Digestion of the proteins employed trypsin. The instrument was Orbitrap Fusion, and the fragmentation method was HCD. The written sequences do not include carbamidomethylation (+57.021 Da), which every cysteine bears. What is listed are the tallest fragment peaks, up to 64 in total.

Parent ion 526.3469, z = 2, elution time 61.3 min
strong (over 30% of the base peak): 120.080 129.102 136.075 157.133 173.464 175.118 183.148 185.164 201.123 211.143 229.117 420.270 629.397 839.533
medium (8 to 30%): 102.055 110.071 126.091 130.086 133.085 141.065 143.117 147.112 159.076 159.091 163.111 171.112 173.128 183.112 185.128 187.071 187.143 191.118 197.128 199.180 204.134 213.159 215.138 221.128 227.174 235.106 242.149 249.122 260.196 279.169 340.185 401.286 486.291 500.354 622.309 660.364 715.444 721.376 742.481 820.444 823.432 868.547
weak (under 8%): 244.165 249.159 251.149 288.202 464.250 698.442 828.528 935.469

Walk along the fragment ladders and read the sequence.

Given a precursor m/z of 526.3469 and a charge of 2+, the neutral mass equals 1050.679 Da.

y series | from C-terminus | start H2O + H+ (19.018):
y1 175.118: +156.100 = R
y2 288.202: +113.084 = L/I
y3 401.286: +113.084 = L/I
y4 500.354: +99.068 = V
y5 629.397: +129.043 = E
y6 742.481: +113.084 = L/I
y7 839.533: +97.052 = P
Gap from the last y ion to MH+: 212.15 = possibly L/I + V

Combined: <212.15>PLEVLLR. These steps give only the mass of each gap. L is written for L/I.

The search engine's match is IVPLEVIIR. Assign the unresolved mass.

Gap 212.15 -> IV (212.152)
Total: 1050.680 Da calculated, 1050.679 Da from the precursor.

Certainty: 99%
Ion assignments: y7 2+ at 420.27 | y7 at 839.53 | a2 at 185.16 | y5 at 629.40 | y1 at 175.12 | b2 at 213.16 | y6 at 742.48 | y4 at 500.35 | int PLE at 340.19 | imm(E) at 102.06 | y3 at 401.29 | y2 at 288.20